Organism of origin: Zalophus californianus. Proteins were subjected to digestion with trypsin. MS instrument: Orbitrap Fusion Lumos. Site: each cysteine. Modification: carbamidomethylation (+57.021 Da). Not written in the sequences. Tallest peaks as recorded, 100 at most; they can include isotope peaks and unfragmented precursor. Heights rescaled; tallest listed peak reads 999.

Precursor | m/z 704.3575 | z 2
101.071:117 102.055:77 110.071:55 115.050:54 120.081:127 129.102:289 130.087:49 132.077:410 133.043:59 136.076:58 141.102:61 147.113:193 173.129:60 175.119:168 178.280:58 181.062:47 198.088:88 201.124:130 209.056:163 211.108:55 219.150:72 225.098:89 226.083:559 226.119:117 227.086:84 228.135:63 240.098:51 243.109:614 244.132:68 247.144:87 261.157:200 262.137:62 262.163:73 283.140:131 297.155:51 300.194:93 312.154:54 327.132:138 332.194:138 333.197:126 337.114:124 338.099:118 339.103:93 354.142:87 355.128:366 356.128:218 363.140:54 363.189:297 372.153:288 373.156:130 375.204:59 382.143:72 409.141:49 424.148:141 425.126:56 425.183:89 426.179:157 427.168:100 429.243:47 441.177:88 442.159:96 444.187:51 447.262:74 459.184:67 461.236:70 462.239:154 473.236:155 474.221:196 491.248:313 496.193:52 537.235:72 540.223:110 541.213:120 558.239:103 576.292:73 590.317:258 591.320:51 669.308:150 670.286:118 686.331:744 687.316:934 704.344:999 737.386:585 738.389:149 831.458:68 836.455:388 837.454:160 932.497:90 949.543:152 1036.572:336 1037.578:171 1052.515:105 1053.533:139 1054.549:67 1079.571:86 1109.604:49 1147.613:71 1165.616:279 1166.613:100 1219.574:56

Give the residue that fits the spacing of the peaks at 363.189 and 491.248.
The difference is 128.059, which corresponds to glutamine (Q), residue mass 128.059.

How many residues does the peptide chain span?
Number of residues: 12.

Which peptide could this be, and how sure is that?
NQESLVFVQTDK (very strong)

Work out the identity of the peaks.
101.07: immonium Q, 102.06: immonium E, 120.08: immonium F, 129.10: y1-H2O+, 130.09: y1-NH3+, 147.11: y1+, 173.13: SL-CO internal, 201.12: SL internal, 219.15: VF-CO internal, 225.10: b2-H2O+, 226.08: b2-NH3+, 227.09: b2-NH3+ isotope, 228.14: VQ internal, 243.11: b2+, 244.13: y2-H2O+, 247.14: VF internal, 300.19: SLV internal, 354.14: b3-H2O+, 355.13: b3-NH3+, 363.19: y3+, 372.15: b3+, 373.16: b3+ isotope, 375.20: FVQ internal, 441.18: b4-H2O+, 442.16: b4-NH3+, 447.26: SLVF internal, 459.18: b4+, 473.24: y4-H2O+, 474.22: y4-NH3+, 491.25: y4+, 590.32: y5+, 591.32: y5+ isotope, 737.39: y6+, 738.39: y6+ isotope, 836.46: y7+, 837.45: y7+ isotope, 949.54: y8+, 1036.57: y9+, 1037.58: y9+ isotope, 1147.61: y10-H2O+, 1165.62: y10+, 1166.61: y10+ isotope

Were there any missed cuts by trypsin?
There are none.

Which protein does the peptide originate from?
Alpha-2-macroglobulin (LOC113922167, A0A6J2D0A8), residues 124 to 135.

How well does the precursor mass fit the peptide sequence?
A theoretical m/z of 704.3594 puts the error at -2.6 ppm.

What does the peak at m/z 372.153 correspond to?
That's b3+ at m/z 372.153, in other words the first 3 residues (NQE), charge 1+.